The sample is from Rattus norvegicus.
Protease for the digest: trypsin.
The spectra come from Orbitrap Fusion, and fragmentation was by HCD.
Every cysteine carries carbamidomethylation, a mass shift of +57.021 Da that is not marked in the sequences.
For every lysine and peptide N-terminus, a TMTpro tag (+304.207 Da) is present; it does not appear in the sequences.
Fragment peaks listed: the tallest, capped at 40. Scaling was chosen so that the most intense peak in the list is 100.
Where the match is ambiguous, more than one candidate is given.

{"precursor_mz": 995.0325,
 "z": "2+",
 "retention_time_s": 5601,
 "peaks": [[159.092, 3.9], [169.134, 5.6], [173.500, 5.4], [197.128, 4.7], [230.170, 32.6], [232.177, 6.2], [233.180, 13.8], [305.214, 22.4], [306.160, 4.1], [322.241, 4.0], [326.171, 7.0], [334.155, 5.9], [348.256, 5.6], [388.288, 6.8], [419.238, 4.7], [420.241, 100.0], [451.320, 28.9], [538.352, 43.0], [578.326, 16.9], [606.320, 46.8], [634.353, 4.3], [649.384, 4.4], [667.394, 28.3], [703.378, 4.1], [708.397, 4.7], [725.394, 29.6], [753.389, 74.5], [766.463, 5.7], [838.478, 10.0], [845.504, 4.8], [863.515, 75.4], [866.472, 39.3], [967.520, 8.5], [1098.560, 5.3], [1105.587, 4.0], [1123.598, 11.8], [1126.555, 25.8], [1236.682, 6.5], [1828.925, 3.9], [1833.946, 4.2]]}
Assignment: DWFIEMPVESK - 99%
PTMs: only the fixed ones | Chemical formula: C80[13C]14H143N15[15N]4O25S | Calculated mass: 1988.0574 Da | Error: -3.5 ppm | Intensity explained: 85% | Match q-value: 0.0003 | Source protein: Microtubule-associated protein 2 (Map2, P15146) | Protein's organism: Rattus norvegicus
Fragment assignments: 159.092 (imm. W); 169.134 (int. PV-CO); 197.128 (int. PV); 305.214 (tag ion); 306.160 (int. WF-CO); 326.171 (int. PVE); 334.155 (int. WF); 420.241 (b1); 451.320 (y1); 538.352 (y2); 578.326 (a2); 606.320 (b2); 649.384 (y3-H2O); 667.394 (y3); 725.394 (a3); 753.389 (b3); 766.463 (y4); 838.478 (a4); 845.504 (y5-H2O); 863.515 (y5); 866.472 (b4); 1098.560 (a6); 1105.587 (y7-H2O); 1123.598 (y7); 1126.555 (b6); 1236.682 (y8)